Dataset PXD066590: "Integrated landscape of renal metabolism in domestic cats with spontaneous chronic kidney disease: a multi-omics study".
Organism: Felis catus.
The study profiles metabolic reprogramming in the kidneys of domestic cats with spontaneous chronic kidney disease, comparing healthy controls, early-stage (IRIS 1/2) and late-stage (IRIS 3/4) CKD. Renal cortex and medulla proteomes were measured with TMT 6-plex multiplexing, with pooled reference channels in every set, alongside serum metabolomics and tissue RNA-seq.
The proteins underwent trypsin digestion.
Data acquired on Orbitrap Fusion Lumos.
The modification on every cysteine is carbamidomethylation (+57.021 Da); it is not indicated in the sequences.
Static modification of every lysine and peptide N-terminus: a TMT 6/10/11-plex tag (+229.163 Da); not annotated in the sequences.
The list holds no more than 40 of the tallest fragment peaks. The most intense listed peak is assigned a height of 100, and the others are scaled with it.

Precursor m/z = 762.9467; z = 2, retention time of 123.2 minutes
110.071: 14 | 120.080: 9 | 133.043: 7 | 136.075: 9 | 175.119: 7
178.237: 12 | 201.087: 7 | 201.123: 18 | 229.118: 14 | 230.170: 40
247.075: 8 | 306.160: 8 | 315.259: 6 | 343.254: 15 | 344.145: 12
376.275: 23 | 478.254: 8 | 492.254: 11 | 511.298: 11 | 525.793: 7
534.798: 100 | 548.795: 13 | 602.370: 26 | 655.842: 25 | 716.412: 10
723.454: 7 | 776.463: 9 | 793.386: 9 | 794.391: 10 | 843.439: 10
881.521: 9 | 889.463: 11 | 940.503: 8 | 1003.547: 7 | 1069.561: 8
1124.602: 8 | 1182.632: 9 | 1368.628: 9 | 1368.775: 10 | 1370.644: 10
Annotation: 120.080 imm. F; 133.043 imm. C(cam); 230.170 intact tag; 315.259 a(1); 343.254 b(1); 376.275 y(1); 723.454 y(4); 889.463 b(6); 940.503 y(6); 1069.561 y(7); 1182.632 y(8)
Likeliest peptide: LIECGSLFK
Confidence in the match: 0.99
Competing matches: -
Modified residues: only the fixed ones
Formula: C64[13C]8H119N13[15N]2O18S
Mass error: +0.1 ppm
Cleavages seen: 6 of 8
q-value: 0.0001
Observed mass: 1523.879 Da
Order not fixed by the main ion series: C4-G5, L7-F8